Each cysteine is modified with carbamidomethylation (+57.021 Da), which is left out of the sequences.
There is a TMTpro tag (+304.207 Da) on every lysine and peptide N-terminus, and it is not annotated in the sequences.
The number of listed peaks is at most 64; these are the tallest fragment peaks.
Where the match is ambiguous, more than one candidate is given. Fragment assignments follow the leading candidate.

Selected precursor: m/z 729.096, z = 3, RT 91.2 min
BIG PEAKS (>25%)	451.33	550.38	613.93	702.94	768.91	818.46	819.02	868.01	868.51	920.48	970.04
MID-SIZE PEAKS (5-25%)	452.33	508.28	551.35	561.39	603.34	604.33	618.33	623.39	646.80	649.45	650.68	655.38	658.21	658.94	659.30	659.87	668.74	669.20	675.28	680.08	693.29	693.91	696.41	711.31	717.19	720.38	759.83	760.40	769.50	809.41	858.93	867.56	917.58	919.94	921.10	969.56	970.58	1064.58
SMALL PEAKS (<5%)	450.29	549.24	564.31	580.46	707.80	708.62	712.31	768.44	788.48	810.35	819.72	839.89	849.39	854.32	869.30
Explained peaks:
451.33: y1
452.33: y1 iso1
550.38: y2
551.35: y2 iso1
618.33: b10^2
649.45: y3
659.87: b11-H2O^2
668.74: b11^2
720.38: y4
768.91: b13^2
788.48: b5
809.41: b14-H2O^2
818.46: b14^2
849.39: y5
868.01: b15^2
917.58: b6
Possible identities: {"SGLLIEFGGGTEAVVK": "fairly high, 90%"}
Calculated monoisotopic mass: 2184.2651 Da
Matched intensity: 39%
Bonds covered: 8 of 15
Protein match: Kinase protein (KY5_6289, A0A291QIF5)
Protein's organism: Streptomyces formicae

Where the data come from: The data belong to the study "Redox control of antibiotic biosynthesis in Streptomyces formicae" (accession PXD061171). The sample is from Streptomyces formicae. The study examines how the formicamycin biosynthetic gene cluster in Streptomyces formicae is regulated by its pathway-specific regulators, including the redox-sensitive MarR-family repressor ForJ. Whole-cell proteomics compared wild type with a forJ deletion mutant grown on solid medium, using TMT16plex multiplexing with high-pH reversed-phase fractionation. Conditions of this sample: material: whole-cell biomass; medium: SFM agar; time: 5 days growth. Peptides were generated by digestion with trypsin. Precursors were fragmented using CID; instrument: Orbitrap Eclipse. Expect fragment mass errors of up to 0.5 m/z.